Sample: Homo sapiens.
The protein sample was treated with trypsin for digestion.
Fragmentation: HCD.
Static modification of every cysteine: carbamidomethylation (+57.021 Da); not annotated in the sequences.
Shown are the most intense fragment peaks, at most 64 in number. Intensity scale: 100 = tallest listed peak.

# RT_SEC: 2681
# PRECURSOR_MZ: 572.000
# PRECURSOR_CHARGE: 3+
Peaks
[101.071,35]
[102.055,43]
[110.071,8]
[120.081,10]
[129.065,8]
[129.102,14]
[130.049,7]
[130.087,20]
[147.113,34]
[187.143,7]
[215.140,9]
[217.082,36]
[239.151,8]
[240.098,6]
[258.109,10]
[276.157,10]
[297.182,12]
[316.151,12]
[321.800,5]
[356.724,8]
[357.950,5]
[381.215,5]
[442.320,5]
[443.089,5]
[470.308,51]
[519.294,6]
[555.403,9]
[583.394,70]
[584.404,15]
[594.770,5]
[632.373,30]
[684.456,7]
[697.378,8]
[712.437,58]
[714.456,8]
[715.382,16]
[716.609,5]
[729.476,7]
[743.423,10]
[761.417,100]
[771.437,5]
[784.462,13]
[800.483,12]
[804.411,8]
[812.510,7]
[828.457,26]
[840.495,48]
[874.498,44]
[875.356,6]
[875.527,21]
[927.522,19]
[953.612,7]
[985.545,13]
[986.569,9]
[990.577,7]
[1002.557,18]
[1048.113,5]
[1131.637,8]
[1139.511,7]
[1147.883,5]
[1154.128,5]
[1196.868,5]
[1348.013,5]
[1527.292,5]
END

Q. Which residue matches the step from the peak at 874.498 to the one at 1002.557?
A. They sit 128.059 apart, and that matches glutamine (Q) (residue mass 128.059).

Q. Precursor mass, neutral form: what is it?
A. Computed: 1712.978 Da. Method: (m/z − 1.00728) × 3.

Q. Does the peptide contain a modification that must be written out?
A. No.

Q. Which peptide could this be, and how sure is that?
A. VRTLIEQIELRSEK (0.99)

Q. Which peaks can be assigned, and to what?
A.
* 147.113 = y1
* 276.157 = y2
* 519.294 = y4
* 632.373 = y5
* 761.417 = y6
* 381.215 = y6++
* 874.498 = y7
* 1002.557 = y8
* 470.308 = b4
* 583.394 = b5
* 712.437 = b6
* 356.724 = b6++
* 840.495 = b7
* 129.102 = y1-H2O
* 130.087 = y1-NH3
* 985.545 = y8-NH3
* 239.151 = b2-NH3
* 120.081 = b2-NH3++
* 187.143 = internal-TL-CO
* 215.140 = internal-TL
* 217.082 = internal-SE
* 240.098 = internal-EQ-H2O
* 258.109 = internal-EQ
* 101.071 = imm. Q
* 102.055 = imm. E

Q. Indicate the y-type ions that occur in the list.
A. y1, y2, y4, y5, y6, y7 and y8.

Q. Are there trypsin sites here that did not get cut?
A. Yes, 2; the enzyme did not cut after R2 and R11.

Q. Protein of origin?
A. Conserved oligomeric Golgi complex subunit 3 (COG3, Q96JB2), residues 307 to 320.

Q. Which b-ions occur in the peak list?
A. b4, b5, b6 and b7.